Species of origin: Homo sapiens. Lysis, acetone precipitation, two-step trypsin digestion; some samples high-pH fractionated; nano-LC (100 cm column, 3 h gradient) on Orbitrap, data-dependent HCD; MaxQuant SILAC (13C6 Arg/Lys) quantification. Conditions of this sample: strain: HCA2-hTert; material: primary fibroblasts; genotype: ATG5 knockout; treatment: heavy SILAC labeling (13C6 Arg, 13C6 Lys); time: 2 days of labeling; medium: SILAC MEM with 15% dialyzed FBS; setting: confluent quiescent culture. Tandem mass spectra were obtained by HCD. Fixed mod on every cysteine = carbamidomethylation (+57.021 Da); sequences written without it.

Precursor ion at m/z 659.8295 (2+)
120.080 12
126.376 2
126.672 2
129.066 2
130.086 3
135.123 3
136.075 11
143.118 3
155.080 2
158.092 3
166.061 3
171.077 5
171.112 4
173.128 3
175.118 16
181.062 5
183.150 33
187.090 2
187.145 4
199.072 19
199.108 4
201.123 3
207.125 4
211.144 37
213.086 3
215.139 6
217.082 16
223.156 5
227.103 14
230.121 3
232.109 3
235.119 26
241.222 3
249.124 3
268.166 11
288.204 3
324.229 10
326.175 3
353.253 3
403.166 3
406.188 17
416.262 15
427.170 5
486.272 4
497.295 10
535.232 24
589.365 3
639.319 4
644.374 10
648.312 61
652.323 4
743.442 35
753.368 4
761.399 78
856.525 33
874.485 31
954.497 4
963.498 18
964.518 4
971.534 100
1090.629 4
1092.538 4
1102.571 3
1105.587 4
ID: ESMPLLLECAR, 0.99
Mods: only the fixed ones | Formula: C55H95N15O18S2 | Theoretical neutral mass: 1317.6421 Da | Mass error: +1.8 ppm | Intensity explained: 60% | Protein match: Importin-5 (IPO5, O00410) | Location: 725-735 | Neutral mass: 1317.644 Da
Peak annotations: y1-NH3+ at 158.092, y1+ at 175.118, internal PL-CO at 183.150, b2-H2O+ at 199.072, internal PL at 211.144, b2+ at 217.082, internal PLL at 324.229, internal LEC at 403.166, y3+ at 406.188, b4-H2O+ at 427.170, y8++ at 486.272, y4+ at 535.232, y5+ at 648.312, y6+ at 761.399, y7+ at 874.485, y8-NH3+ at 954.497, y8+ at 971.534, y9+ at 1102.571